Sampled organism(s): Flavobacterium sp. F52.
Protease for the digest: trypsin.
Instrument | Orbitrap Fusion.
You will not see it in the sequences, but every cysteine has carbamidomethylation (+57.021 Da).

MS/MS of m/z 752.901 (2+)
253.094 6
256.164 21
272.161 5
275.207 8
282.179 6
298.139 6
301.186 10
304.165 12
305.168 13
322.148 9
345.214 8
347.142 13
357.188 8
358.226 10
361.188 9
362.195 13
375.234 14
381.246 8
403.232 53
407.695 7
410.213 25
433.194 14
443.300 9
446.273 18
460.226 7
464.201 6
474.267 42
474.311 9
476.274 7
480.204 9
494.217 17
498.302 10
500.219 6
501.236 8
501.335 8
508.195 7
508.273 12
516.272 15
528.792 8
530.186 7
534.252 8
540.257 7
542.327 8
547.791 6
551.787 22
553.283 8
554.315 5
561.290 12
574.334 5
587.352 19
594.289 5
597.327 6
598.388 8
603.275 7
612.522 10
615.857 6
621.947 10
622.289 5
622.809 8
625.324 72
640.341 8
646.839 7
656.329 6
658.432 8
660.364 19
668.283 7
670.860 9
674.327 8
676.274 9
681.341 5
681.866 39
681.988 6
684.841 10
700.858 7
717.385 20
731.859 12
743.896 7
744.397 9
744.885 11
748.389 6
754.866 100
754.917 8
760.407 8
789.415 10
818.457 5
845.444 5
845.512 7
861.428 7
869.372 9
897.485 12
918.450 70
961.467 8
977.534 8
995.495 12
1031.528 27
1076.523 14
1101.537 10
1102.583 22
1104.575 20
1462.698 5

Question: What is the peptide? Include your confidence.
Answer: AALFAIEEVKEER
Est. probability: 0.99
Other candidates: none found

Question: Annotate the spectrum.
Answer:
  304.165 y2
  561.290 y4
  660.364 y5
  789.415 y6
  918.450 y7
  1031.528 y8
  516.272 y8++
  1102.583 y9
  551.787 y9++
  625.324 y10++
  681.866 y11++
  717.385 y12++
  256.164 b3
  403.232 b4
  474.267 b5
  587.352 b6
  845.444 b8
  446.273 a5
  743.896 parent-H2O++
  744.397 parent-NH3++

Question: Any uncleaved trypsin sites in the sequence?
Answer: n = 1; after K10.

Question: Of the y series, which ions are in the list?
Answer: y2, y4, y5, y6, y7, y8, y9, y10, y11 and y12.